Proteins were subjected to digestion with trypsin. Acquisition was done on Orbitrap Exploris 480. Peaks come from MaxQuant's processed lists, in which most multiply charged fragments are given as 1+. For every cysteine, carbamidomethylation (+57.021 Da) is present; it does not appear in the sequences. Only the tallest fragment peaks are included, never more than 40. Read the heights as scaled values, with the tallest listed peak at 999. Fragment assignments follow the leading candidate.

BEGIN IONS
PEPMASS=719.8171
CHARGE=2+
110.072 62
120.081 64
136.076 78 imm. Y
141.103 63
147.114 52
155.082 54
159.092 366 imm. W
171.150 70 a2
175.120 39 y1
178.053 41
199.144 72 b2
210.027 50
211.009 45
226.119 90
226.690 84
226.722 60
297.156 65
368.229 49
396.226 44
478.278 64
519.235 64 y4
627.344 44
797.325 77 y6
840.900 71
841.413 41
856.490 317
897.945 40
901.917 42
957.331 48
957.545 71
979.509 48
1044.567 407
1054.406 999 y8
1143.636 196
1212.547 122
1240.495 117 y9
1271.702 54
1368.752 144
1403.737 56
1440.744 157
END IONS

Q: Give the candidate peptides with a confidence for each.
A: VVWPCYDSCPR 99%

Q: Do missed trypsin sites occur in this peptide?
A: No site was missed.

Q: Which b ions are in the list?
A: b2.